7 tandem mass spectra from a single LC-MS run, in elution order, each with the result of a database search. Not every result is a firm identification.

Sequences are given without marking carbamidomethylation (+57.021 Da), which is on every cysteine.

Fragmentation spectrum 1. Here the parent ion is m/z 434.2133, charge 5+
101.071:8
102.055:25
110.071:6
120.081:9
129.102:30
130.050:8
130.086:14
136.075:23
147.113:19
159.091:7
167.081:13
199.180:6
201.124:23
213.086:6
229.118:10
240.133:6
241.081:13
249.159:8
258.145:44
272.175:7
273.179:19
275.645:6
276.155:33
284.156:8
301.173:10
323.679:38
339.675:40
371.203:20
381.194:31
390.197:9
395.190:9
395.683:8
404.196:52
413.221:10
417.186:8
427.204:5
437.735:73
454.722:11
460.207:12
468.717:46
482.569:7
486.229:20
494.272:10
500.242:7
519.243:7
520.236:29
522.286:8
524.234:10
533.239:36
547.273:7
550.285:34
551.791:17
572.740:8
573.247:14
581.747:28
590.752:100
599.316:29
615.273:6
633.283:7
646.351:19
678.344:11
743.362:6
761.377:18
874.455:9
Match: RQQHQEEEDILDVRDEK
ID confidence: almost certain, 99%
Mass error: -0.0 ppm; Explained intensity: 75%; Observed mass: 2166.030 Da; Residues the ladder does not order: R1-Q3, V13-D15
Peak labels: 590.752 (b9 2+) | 437.735 (y7 2+) | 404.196 (b6 2+) | 468.717 (b7 2+) | 258.145 (y2-H2O) | 339.675 (b5 2+) | 323.679 (y5 2+) | 533.239 (b8 2+) | 550.285 (b4) | 276.155 (y2) | 381.194 (y6 2+) | 129.102 (y1-H2O) | 581.747 (b9-H2O 2+) | 102.055 (imm. E) | 201.124 (int(DI-CO)) | 371.203 (int(DVR)) | 486.229 (int(DVRD)) | 147.113 (y1) | 646.351 (y5) | 761.377 (y6) | 551.791 (y9 2+) | 130.086 (y1-NH3) | 460.207 (b7-NH3 2+) | 678.344 (b5) | 413.221 (b3) | 494.272 (y8 2+) | 229.118 (int(DI)) | 524.234 (b8-H2O 2+) | 395.190 (b6-H2O 2+) | 874.455 (y7) | 395.683 (b6-NH3 2+) | 101.071 (imm. Q) | 522.286 (a4) | 500.242 (int(VRDE)) | 110.071 (imm. H) | 743.362 (y6-H2O) | 275.645 (b4 2+)

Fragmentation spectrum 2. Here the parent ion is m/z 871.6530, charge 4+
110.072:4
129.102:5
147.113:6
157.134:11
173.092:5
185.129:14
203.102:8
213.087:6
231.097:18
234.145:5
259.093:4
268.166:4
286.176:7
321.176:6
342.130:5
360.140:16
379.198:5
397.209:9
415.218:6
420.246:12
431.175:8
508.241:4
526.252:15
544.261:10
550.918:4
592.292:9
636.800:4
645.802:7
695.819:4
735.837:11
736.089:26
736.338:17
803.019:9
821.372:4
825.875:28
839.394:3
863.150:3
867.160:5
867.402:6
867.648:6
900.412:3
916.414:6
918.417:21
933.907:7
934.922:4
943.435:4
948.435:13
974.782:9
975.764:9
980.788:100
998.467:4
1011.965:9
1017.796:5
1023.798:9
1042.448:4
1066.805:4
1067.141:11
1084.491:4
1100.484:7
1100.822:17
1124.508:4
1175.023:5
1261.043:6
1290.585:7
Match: LATEEPPPRSPPESESEPYTFSHPNN[+0.9840]GDVSSK
ID confidence: more likely than not, 80%
Next best: LATEEPPPRSPPESESEPYTFSHPN[+0.9840]NGDVSSK (less likely, 10%)
Too few site-determining ions to place the modification firmly.
Observed mass: 3482.583 Da
Peak labels, assuming the first: 980.788 (y27 3+) | 825.875 (y15 2+) | 918.417 (y9) | 231.097 (int(TE)) | 1100.822 (y30 3+ iso1) | 360.140 (int(TEE)) | 526.252 (b5-H2O) | 185.129 (b2) | 948.435 (y26 3+) | 420.246 (y4) | 1067.141 (y29 3+ iso1) | 157.134 (a2) | 544.261 (b5) | 397.209 (b4-H2O) | 592.292 (y6) | 1023.798 (y28 3+) | 431.175 (int(ATEE)) | 203.102 (int(TE-CO)) | 286.176 (b3) | 933.907 (y17 2+) | 1100.484 (y30 3+) | 867.402 (precursor-NH3 4+) | 867.648 (precursor-NH3 4+ iso1) | 213.087 (int(TE-H2O)) | 147.113 (y1) | 415.218 (b4) | 321.176 (y3) | 342.130 (int(TEE-H2O)) | 234.145 (y2) | 173.092 (int(AT)) | 129.102 (y1-H2O) | 867.160 (precursor-H2O 4+) | 268.166 (b3-H2O) | 259.093 (int(EE)) | 1066.805 (y29 3+) | 1124.508 (y11-H2O) | 550.918 (y15 3+) | 110.072 (imm. H) | 695.819 (y13 2+) | 821.372 (y8) | 900.412 (y9-H2O)

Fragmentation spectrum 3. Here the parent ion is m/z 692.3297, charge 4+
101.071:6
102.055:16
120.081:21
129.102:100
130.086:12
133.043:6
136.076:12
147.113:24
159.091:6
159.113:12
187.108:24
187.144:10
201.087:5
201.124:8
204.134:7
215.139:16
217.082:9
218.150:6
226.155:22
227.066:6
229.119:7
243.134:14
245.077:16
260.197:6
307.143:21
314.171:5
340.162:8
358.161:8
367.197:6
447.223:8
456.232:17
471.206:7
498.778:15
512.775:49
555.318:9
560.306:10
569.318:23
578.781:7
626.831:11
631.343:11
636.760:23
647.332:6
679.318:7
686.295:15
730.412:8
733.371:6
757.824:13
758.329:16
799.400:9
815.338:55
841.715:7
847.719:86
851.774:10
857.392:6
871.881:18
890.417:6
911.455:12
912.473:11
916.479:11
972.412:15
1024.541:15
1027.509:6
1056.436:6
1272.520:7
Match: PKPRSESELIDELSEDFDRSECK
ID confidence: almost certain, 99%
Mass error: +3.0 ppm; Explained intensity: 73%; Observed mass: 2765.290 Da; Residues the ladder does not order: P3-E8, E12-L13, S14-E15, F17-D18, R19-E21
Peak labels: 129.102 (y1-H2O) | 847.719 (y21 3+) | 815.338 (y13 2+) | 512.775 (b9 2+) | 147.113 (y1) | 636.760 (y10 2+) | 569.318 (b10 2+) | 226.155 (b2) | 307.143 (y2) | 120.081 (imm. F) | 871.881 (y14 2+) | 456.232 (b8 2+) | 245.077 (int(DE)) | 758.329 (y12 2+ iso1) | 102.055 (imm. E) | 215.139 (int(EL-CO)) | 1024.541 (b9) | 243.134 (int(EL)) | 757.824 (y12 2+) | 911.455 (b8) | 130.086 (y1-NH3) | 626.831 (b11 2+) | 560.306 (b10-H2O 2+) | 217.082 (int(SE)) | 447.223 (b8-H2O 2+) | 358.161 (int(IDE)) | 201.124 (int(LS)) | 340.162 (y5 2+) | 679.318 (y5) | 471.206 (y7 2+) | 229.119 (int(ID)) | 1272.520 (y10) | 227.066 (int(DE-H2O)) | 890.417 (y22 3+) | 133.043 (imm. C(cam)) | 1056.436 (y8)

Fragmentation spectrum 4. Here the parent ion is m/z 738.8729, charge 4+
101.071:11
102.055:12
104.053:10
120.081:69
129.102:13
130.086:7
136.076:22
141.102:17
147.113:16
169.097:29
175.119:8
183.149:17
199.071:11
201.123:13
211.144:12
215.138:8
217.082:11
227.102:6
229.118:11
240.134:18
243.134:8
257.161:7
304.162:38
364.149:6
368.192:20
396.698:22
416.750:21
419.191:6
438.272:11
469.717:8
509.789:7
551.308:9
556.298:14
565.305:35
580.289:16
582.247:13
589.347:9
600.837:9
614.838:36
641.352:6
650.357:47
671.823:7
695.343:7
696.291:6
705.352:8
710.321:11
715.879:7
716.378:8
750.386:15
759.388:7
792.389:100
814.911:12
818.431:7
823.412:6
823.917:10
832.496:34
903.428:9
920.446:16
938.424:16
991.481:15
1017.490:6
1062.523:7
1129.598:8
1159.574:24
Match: PLIQHPIDSQVAMSEFPAAQPLYDER
ID confidence: almost certain, 99%
Mass error: +4.7 ppm; Explained intensity: 77%; Observed mass: 2951.462 Da; Residues the ladder does not order: P1-L2, I3-H5, P6-Q10
Peak labels: 792.389 (y6) | 120.081 (imm. F) | 650.357 (b12 2+) | 304.162 (y2) | 614.838 (b11 2+) | 565.305 (b10 2+) | 169.097 (int(PA)) | 1159.574 (y10) | 396.698 (y6 2+) | 136.076 (imm. Y) | 368.192 (int(PAAQ)) | 240.134 (int(PAA)) | 141.102 (int(PA-CO)) | 183.149 (a2) | 920.446 (y7) | 580.289 (y10 2+) | 991.481 (y8) | 750.386 (b14-H2O 2+) | 556.298 (b10-H2O 2+) | 582.247 (y4) | 201.123 (int(ID-CO)) | 211.144 (b2) | 814.911 (b15-H2O 2+) | 102.055 (imm. E) | 229.118 (int(ID)) | 217.082 (int(SE)) | 199.071 (int(SE-H2O)) | 101.071 (imm. Q) | 823.917 (b15 2+) | 104.053 (imm. M) | 589.347 (b5) | 903.428 (y7-NH3) | 175.119 (y1) | 1129.598 (b10) | 716.378 (b13 2+ iso1) | 759.388 (b14 2+) | 715.879 (b13 2+) | 1062.523 (y9) | 695.343 (y5) | 419.191 (y3) | 364.149 (int(SEF)) | 641.352 (b12-H2O 2+)

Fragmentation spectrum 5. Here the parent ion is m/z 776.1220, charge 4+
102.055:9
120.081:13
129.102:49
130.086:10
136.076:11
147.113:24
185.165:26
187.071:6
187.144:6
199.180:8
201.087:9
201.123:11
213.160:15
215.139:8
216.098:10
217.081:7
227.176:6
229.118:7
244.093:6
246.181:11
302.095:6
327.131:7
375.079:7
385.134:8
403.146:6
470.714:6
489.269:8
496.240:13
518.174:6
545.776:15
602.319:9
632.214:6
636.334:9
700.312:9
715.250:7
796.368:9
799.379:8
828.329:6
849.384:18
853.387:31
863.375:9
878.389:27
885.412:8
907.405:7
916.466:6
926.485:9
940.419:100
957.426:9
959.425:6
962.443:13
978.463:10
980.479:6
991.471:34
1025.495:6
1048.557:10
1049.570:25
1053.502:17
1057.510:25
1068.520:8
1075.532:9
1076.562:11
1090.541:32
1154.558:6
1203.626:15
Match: KYPTDGSEIVLLTDGEDNTISGCFNEVK
ID confidence: highly likely, 90%
Mass error: +1.4 ppm; Explained intensity: 68%; Observed mass: 3100.459 Da; Residues the ladder does not order: K1-E8, L12-N18, N25-E26
Peak labels: 940.419 (y8) | 129.102 (y1-H2O) | 991.471 (b9) | 1090.541 (b10) | 853.387 (y7) | 878.389 (b8) | 185.165 (int(IV-CO)) | 147.113 (y1) | 1053.502 (y9) | 1203.626 (b11) | 213.160 (int(IV)) | 545.776 (b10 2+) | 496.240 (b9 2+) | 120.081 (imm. F) | 136.076 (imm. Y) | 246.181 (y2) | 201.123 (int(IS)) | 216.098 (int(NT)) | 130.086 (y1-NH3) | 636.334 (y5) | 102.055 (imm. E) | 602.319 (b11 2+) | 796.368 (y6) | 215.139 (int(LT)) | 199.180 (int(LL-CO)) | 489.269 (y4) | 217.081 (int(TD)) | 229.118 (int(EV)) | 244.093 (int(NE)) | 187.071 (int(GE)) | 403.146 (int(TDGE)) | 1154.558 (y10) | 187.144 (int(LT-CO)) | 227.176 (int(LL)) | 470.714 (y8 2+)

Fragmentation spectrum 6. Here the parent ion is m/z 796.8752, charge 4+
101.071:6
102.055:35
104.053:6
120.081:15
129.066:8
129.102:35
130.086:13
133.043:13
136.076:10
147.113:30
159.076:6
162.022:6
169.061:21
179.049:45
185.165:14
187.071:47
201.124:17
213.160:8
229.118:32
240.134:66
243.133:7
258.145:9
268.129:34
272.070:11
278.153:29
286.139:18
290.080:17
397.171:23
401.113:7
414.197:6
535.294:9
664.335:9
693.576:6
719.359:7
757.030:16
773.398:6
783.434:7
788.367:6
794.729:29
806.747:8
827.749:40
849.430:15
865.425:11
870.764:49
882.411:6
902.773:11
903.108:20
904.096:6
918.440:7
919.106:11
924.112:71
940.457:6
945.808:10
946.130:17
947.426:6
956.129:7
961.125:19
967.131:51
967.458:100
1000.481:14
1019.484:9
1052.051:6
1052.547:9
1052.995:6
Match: EGVECEVINMRTIRPMDM[+15.9949]ETIEASVMK
ID confidence: less likely, 35%
Next best: EGVECEVINM[+15.9949]RTIRPMDMETIEASVMK (less likely, 25%); EGVECEVINMRTIRPM[+15.9949]DMETIEASVMK (less likely, 25%)
Too few site-determining ions to place the modification firmly.
Observed mass: 3183.472 Da
Peak labels, assuming the first: 967.458 (y24 3+ iso1) | 924.112 (y23 3+) | 967.131 (y24 3+) | 870.764 (y22 3+) | 187.071 (b2) | 827.749 (y21 3+) | 102.055 (a1) | 129.102 (y1-H2O) | 268.129 (b3-H2O) | 229.118 (int(VE)) | 147.113 (y1) | 794.729 (y20 3+) | 278.153 (y2) | 397.171 (b4-H2O) | 169.061 (b2-H2O) | 286.139 (b3) | 290.080 (int(EC)) | 201.124 (int(VE-CO)) | 757.030 (y19 3+) | 185.165 (int(VI-CO)) | 130.086 (y1-NH3) | 133.043 (imm. C(cam)) | 272.070 (int(EC-H2O)) | 664.335 (y6) | 258.145 (a3) | 535.294 (y5) | 213.160 (int(VI)) | 243.133 (int(IE)) | 104.053 (imm. M) | 159.076 (a2)

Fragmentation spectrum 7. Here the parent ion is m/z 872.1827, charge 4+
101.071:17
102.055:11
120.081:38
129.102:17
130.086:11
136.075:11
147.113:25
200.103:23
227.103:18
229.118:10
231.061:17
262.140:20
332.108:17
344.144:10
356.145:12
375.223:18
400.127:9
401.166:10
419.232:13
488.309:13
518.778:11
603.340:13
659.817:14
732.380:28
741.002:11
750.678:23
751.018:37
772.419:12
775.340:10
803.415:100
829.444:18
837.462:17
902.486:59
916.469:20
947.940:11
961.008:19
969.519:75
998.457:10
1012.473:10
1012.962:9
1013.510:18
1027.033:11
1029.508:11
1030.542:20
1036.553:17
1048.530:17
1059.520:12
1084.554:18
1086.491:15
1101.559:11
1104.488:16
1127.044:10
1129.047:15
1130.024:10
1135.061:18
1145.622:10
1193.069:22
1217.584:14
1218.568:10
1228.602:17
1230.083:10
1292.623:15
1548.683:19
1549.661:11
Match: DDLGPDRFSTLTDDPSPRLSAQAQVAEDILDK
ID confidence: almost certain, 99%
Mass error: +1.7 ppm; Explained intensity: 67%; Observed mass: 3484.702 Da; Residues the ladder does not order: P5-T10, P15-A21
Peak labels: 803.415 (y7) | 969.519 (y18 2+) | 902.486 (y8) | 120.081 (imm. F) | 732.380 (y6) | 147.113 (y1) | 200.103 (int(AQ)) | 1193.069 (b22 2+) | 262.140 (y2) | 1030.542 (y9) | 961.008 (y18-NH3 2+) | 1548.683 (b14) | 1084.554 (y20 2+) | 1013.510 (y9-NH3) | 1135.061 (y21 2+) | 375.223 (y3) | 101.071 (imm. Q) | 129.102 (y1-H2O) | 1228.602 (b23 2+) | 332.108 (int(TDD)) | 231.061 (b2) | 1104.488 (b10) | 1086.491 (b10-H2O) | 1292.623 (b24 2+) | 1129.047 (b21 2+) | 659.817 (b12 2+) | 1217.584 (b11) | 488.309 (y4) | 603.340 (y5) | 130.086 (y1-NH3) | 1027.033 (y19 2+) | 102.055 (imm. E) | 401.166 (b4) | 229.118 (int(DL)) | 344.144 (b3)

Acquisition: The sample was sourced from Homo sapiens. Experimental condition: material: colorectal tissue, microdissected cells (FFPE); clinical group: adenoma. Proteins were cut into peptides with trypsin. The technique used to fragment the peptides was HCD.